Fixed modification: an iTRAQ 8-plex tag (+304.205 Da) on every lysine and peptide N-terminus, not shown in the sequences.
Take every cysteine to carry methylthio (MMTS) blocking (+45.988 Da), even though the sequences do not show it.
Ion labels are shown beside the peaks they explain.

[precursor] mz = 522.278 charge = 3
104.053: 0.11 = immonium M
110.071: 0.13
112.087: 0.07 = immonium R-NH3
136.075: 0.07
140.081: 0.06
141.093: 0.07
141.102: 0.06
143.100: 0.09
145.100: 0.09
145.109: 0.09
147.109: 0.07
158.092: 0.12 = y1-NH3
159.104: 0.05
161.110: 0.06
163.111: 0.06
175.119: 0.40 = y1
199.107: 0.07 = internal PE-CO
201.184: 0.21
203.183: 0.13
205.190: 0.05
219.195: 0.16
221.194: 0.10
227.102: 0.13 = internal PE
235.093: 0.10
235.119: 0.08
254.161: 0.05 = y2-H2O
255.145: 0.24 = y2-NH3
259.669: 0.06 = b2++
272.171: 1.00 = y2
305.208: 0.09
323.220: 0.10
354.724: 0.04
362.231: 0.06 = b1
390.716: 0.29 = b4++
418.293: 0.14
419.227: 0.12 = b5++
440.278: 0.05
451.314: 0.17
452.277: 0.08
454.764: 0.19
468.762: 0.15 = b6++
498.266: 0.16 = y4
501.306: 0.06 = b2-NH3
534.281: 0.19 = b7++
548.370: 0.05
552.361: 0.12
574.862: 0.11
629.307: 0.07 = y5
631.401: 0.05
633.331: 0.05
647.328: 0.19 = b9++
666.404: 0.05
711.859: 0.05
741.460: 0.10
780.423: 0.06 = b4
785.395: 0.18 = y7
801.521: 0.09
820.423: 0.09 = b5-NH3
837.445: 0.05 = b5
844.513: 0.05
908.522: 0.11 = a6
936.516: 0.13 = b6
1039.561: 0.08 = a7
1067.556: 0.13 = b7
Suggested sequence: GRFDGVMPEPR - 99%
Chemical formula: C61[13C]7H109N20[15N]O19S
Calculated mass: 1563.8135 Da
Cleavages seen: 8 of 10
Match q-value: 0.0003
Observed mass: 1563.812 Da
Order taken from the database: F3-D4, P8-E9

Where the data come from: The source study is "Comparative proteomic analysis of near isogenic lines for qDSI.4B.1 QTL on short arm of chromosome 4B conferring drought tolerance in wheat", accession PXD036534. Biological source: Triticum aestivum. Sample conditions: strain: near-isogenic line pair qDSI.4B.1-8; material: flag leaf; time: 7 days after anthesis; fraction: 8. Proteins were cut into peptides with trypsin. These spectra were measured on Q Exactive HF.